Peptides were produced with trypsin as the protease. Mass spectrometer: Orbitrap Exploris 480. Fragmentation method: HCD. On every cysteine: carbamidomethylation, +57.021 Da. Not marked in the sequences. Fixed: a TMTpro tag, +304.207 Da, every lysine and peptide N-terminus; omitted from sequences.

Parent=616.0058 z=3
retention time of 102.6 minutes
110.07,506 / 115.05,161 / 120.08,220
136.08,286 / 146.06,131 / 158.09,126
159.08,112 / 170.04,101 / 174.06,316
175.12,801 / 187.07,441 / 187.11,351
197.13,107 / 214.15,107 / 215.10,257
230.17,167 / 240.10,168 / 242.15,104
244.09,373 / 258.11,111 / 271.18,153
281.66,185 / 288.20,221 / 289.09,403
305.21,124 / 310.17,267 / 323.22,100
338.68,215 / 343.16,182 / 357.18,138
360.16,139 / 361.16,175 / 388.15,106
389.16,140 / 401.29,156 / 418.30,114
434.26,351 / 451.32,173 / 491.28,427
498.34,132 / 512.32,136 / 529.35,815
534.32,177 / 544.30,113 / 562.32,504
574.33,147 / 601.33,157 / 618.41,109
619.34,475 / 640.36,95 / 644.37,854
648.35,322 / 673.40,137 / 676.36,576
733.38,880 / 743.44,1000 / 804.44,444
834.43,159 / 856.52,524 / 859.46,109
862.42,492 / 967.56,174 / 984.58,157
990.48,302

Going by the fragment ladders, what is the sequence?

A neutral mass of 1844.996 Da follows from the precursor at m/z 616.0058 with charge 3+.

From a start of water plus a proton (19.018), the y ions read from the C-terminal end:
y1 175.12: +156.10 = R
y2 288.20: +113.08 = L/I
y3 401.29: +113.09 = L/I
y4 529.35: +128.06 = Q
y5 644.37: +115.02 = D
y6 743.44: +99.07 = V
y7 856.52: +113.08 = L/I
y8 984.58: +128.06 = Q
Subtracting the last y ion from MH+: 861.42 = a gap that this step does not resolve

b series, read from the N-terminus, beginning at a proton (1.007):
b1 434.26: +433.25 = E with the terminal +304.21
b2 491.28: +57.02 = G
b3 562.32: +71.04 = A
b4 619.34: +57.02 = G
b5 676.36: +57.02 = G
b6 733.38: +57.02 = G
b7 862.42: +129.04 = E
b8 990.48: +128.06 = Q

matched_peptide = EGAGGGEQLVDQLIR; calculated_mass = 1844.992 Da. Telling L from I takes more than these masses.

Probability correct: 0.99
Identified fragments: 743.44 y6; 733.38 b6; 644.37 y5; 529.35 y4; 175.12 y1; 676.36 b5; 856.52 y7; 562.32 b3; 862.42 b7; 619.34 b4; 187.07 internal GE; 491.28 b2; 244.09 internal DQ; 187.11 internal VD-CO; 434.26 b1; 990.48 b8; 215.10 internal VD; 288.20 y2; 343.16 internal VDQ; 534.32 a3; 967.56 y8-NH3; 240.10 internal EQ-H2O; 115.05 internal GG; 834.43 a7; 601.33 b4-H2O; 984.58 y8; 401.29 y3; 271.18 y2-NH3; 357.18 internal DQL; 512.32 y4-NH3; 158.09 y1-NH3; 305.21 cleaved tag; 544.30 b3-H2O; 159.08 internal GE-CO; 258.11 internal EQ; 214.15 internal QL-CO; 242.15 internal QL